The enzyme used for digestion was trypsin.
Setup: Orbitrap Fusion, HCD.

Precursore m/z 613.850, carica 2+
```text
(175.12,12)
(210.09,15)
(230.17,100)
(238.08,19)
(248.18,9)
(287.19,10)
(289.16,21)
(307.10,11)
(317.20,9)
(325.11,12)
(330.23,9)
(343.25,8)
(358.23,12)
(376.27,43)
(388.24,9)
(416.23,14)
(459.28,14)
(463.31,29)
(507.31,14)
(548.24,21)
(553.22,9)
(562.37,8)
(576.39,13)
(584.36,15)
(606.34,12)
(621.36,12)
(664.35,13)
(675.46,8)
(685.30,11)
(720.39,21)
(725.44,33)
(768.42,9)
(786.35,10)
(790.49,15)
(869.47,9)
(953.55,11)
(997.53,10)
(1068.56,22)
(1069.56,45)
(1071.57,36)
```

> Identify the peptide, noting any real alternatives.
(tmt)-GATFNMK(tmt) (99%)

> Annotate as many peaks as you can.
376.27,y1+
507.31,y2+
621.36,y3+
768.42,y4+
869.47,y5+
287.19,b1+
358.23,b2+
459.28,b3+
606.34,b4+
720.39,b5+
330.23,a2+
230.17,cleaved tag

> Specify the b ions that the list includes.
b1, b2, b3, b4 and b5.